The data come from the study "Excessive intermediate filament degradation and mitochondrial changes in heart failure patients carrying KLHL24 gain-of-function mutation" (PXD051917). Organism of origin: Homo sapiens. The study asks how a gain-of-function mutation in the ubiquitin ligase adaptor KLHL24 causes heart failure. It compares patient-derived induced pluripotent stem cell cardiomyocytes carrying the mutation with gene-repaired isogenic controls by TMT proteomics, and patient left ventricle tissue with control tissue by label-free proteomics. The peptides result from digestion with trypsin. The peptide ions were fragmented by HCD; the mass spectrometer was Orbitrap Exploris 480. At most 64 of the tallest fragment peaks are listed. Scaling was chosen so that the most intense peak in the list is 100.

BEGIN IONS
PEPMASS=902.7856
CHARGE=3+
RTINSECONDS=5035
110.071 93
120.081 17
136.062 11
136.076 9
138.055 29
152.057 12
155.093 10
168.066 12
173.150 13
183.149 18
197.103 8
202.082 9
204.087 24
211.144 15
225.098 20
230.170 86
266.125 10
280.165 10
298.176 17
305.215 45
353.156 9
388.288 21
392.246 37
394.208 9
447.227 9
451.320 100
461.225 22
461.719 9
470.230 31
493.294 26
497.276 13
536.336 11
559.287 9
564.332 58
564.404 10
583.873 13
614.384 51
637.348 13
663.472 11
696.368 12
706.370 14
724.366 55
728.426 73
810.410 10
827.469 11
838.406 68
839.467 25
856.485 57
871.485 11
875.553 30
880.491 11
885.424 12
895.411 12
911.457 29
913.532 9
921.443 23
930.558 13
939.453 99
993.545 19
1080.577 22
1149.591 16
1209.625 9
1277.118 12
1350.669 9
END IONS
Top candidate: (+304.21)-STAC(+57.02)NTPLSNFESHQNYK(+304.21)
Estimated probability: 0.99
Also possible: none
Modified residues: a TMTpro tag on the N-terminus, carbamidomethylation on C4 and a TMTpro tag on K18 | Formula: C104[13C]14H182N28[15N]4O38S | Monoisotopic mass: 2705.3365 Da | Bond coverage: 15 of 17 | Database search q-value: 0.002 | Protein's organism: Homo sapiens | Neutral mass: 2705.335 Da | Peptide ends: one end was not made by the enzyme
Annotation: 451.320: y1, 614.384: y2, 728.426: y3, 856.485: y4, 993.545: y5, 497.276: y5++, 1080.577: y6, 1209.625: y7, 392.246: b1, 493.294: b2, 564.332: b3, 724.366: b4, 838.406: b5, 939.453: b6, 1149.591: b8, 1350.669: b10, 839.467: y4-NH3, 921.443: b6-H2O, 536.336: a3, 696.368: a4, 810.410: a5, 911.457: a6, 183.149: PL-CO internal, 197.103: SH-CO internal, 202.082: SN internal, 211.144: PL internal, 225.098: SH internal, 266.125: HQ internal, 280.165: PLS-H2O internal, 298.176: PLS internal, 353.156: SHQ internal, 559.287: PLSNF internal, 110.071: Imm-H, 120.081: Imm-F, 136.076: Imm-Y, 305.215: cleaved tag